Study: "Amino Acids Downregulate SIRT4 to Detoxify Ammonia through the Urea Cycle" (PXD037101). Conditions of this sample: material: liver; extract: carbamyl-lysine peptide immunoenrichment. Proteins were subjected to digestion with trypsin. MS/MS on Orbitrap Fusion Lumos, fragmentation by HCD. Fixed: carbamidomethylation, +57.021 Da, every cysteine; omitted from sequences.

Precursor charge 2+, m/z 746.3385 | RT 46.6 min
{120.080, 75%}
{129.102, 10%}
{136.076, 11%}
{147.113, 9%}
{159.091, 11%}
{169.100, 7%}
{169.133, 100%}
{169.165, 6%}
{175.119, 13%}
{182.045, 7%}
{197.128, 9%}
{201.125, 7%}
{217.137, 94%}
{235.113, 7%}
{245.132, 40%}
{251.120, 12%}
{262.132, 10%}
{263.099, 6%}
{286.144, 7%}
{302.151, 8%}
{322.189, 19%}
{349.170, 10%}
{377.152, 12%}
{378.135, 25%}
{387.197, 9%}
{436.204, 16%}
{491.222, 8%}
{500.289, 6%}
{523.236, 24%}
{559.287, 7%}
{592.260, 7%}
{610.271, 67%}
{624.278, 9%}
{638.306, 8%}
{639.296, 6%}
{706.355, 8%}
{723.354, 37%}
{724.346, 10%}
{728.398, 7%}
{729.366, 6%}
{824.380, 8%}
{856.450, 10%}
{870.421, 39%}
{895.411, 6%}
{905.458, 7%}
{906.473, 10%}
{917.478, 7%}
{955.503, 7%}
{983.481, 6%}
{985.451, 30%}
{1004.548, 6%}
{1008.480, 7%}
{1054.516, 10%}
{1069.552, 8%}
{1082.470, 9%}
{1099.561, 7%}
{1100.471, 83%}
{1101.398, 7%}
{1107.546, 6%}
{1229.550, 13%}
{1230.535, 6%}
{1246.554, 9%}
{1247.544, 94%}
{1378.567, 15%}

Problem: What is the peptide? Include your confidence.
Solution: LMFN[Deamidated]DFLSSSSDK [very high, 99%]

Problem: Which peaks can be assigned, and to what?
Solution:
m/z 147.113: y1
m/z 349.170: y3
m/z 436.204: y4
m/z 523.236: y5
m/z 610.271: y6
m/z 723.354: y7
m/z 870.421: y8
m/z 985.451: y9
m/z 1100.471: y10
m/z 1247.544: y11
m/z 624.278: y11(2+)
m/z 245.132: b2
m/z 1230.535: b11
m/z 129.102: y1-H2O
m/z 592.260: y6-H2O
m/z 1082.470: y10-H2O
m/z 217.137: a2
m/z 201.125: internal LS
m/z 120.080: imm F

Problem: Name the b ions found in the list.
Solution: b2 and b11.